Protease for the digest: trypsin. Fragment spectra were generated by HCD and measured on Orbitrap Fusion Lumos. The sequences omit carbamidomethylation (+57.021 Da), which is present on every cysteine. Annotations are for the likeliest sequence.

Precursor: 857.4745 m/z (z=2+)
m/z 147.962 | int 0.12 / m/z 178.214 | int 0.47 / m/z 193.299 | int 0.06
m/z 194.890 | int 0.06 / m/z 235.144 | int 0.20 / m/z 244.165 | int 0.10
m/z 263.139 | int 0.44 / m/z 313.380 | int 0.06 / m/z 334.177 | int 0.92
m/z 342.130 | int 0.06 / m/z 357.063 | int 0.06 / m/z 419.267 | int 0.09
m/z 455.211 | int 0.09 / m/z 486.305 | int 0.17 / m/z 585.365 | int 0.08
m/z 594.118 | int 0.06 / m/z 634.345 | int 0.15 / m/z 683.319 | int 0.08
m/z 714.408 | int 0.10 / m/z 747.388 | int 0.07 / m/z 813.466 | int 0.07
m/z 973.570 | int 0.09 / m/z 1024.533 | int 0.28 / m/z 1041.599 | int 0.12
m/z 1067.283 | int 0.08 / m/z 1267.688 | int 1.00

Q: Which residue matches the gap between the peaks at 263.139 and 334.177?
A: The observed gap, 71.038, agrees with the residue mass of alanine (A), 71.037.

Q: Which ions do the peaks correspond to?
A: y2 (244.17), y3 (486.31), y4 (585.37), y5 (714.41), y8 (1041.60), y10 (1267.69), y10²⁺ (634.35), b2 (263.14), b3 (334.18), a2 (235.14), int. PED (342.13), int. LPED (455.21), int. PEDLVE (683.32)

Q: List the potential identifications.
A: VYALPEDLVEVK[+114.0429]PK
Confidence in the match: 98%
Alternatives: none close